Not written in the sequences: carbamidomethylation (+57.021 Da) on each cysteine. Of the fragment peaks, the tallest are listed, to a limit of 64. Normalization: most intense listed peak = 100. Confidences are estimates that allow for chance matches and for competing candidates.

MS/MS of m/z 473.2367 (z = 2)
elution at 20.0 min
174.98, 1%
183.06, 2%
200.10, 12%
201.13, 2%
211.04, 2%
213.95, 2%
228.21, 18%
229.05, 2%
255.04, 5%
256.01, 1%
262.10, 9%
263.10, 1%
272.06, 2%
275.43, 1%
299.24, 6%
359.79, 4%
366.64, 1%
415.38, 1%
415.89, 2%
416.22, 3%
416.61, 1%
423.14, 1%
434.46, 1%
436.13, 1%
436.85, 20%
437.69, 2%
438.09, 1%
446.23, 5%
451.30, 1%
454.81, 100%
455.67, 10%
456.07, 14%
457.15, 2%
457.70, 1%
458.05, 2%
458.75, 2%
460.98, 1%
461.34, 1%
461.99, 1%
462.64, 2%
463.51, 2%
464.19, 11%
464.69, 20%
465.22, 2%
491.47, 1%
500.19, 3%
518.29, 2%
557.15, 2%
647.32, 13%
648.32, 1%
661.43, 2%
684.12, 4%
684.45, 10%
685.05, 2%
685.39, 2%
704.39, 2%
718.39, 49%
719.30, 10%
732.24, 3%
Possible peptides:
- NLAEENQK (98%)
Chemical formula: C38H64N12O16
Precursor mass error: +2.7 ppm
Matched intensity: 33%
Backbone bonds with an ion: 4 of 7
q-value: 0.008
Observed mass: 944.459 Da
Order not shown by the fragments: E5-K8
Peak identities:
174.98, 1% <none>
183.06, 2% <none>
200.10, 12% <a_2>
201.13, 2% <none>
211.04, 2% <none>
213.95, 2% <none>
228.21, 18% <b_2>
229.05, 2% <none>
255.04, 5% <none>
256.01, 1% <none>
262.10, 9% <none>
263.10, 1% <none>
272.06, 2% <none>
275.43, 1% <none>
299.24, 6% <b_3>
359.79, 4% <y_6^2>
366.64, 1% <none>
415.38, 1% <none>
415.89, 2% <none>
416.22, 3% <y_7^2>
416.61, 1% <none>
423.14, 1% <none>
434.46, 1% <none>
436.13, 1% <none>
436.85, 20% <none>
437.69, 2% <none>
438.09, 1% <none>
446.23, 5% <none>
451.30, 1% <none>
454.81, 100% <none>
455.67, 10% <none>
456.07, 14% <none>
457.15, 2% <none>
457.70, 1% <none>
458.05, 2% <none>
458.75, 2% <none>
460.98, 1% <none>
461.34, 1% <none>
461.99, 1% <none>
462.64, 2% <none>
463.51, 2% <none>
464.19, 11% <prec-18^2>
464.69, 20% <none>
465.22, 2% <none>
491.47, 1% <none>
500.19, 3% <none>
518.29, 2% <y_4>
557.15, 2% <none>
647.32, 13% <y_5>
648.32, 1% <y_5 isotope>
661.43, 2% <none>
684.12, 4% <none>
684.45, 10% <none>
685.05, 2% <none>
685.39, 2% <none>
704.39, 2% <none>
718.39, 49% <y_6>
719.30, 10% <y_6 isotope>
732.24, 3% <none>

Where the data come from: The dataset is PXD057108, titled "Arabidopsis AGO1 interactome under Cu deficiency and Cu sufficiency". The sample analysed here came from Arabidopsis thaliana. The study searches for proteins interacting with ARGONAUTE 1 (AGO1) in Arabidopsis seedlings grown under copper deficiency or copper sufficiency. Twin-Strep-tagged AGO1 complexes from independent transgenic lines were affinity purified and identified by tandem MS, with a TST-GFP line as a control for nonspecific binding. Conditions of this sample: strain: Col-0; material: seedlings; time: 12 days growth; extract: Strep-Tactin affinity purification of TST-AGO1 complexes. Proteolysis was carried out with trypsin. Data were collected with CID fragmentation on Orbitrap Fusion. Fragment masses are of low resolution, good to about 0.5 m/z.